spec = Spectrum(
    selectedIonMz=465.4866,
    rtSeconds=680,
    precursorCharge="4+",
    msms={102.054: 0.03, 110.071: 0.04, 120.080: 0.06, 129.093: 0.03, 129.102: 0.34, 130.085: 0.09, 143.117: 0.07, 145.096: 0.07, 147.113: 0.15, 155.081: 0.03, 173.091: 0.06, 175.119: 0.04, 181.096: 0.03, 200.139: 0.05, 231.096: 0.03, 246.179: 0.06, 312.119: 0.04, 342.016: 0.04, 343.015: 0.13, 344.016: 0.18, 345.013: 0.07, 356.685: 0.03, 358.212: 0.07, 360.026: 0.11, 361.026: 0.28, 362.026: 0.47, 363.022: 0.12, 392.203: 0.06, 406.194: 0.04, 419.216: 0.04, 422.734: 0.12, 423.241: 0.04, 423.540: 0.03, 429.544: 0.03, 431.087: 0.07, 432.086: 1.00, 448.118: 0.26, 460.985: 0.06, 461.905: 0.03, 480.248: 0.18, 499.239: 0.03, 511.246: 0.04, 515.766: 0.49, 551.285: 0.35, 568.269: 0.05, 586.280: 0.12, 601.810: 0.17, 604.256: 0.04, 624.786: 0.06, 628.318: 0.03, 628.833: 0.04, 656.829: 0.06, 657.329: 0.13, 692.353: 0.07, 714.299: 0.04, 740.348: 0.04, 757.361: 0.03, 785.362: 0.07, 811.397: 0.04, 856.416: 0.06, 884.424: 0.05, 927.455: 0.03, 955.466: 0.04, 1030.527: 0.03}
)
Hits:
1. AKEEAGATAADEGRGQAVK	secure
Mods: none
Elemental formula: C75H127N25O30
Precursor mass error: -0.4 ppm
Intensity explained: 40%
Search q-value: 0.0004
Source protein: Testis-specific H1 histone (H1-7, Q75WM6)
Location: 204-222
Order not shown by the fragments: A1-K2, E3-G6, G13-A17
Annotated peaks:
y1	147.11
y2	246.18
y7^2	358.21
y8^2	422.73
y9^2	480.25
y10	1030.53
y10^2	515.77
y11^2	551.29
y12^2	601.81
b2	200.14
b6	586.28
y1-18	129.10
y1-17	130.09
y13-18^2	628.32
y14-18^2	656.83
y15-18^2	692.35
y16-17^2	757.36
b5-18	511.25
b6-18	568.27
b8-18	740.35
b9-18	811.40
b11-18^2	499.24
precursor-18^4	460.99
imm E	102.05

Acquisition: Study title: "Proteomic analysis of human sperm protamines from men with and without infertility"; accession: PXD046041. The sample was sourced from Homo sapiens. The study assesses protamine isoforms and post-translational modifications in human sperm to find how they differ in infertile men with reduced sperm motility or low sperm count. Sperm from fertile normozoospermic men, infertile asthenozoospermic men and infertile oligoasthenoteratozoospermic men were analysed by top-down and bottom-up LC-MS. These bottom-up runs digest gel-isolated protamine bands with trypsin, chymotrypsin or elastase. Sample details: material: sperm; extract: acid-extracted protamines, gel bands of protamine 1 and 2. Digest: trypsin. The instrument was Orbitrap Fusion Lumos.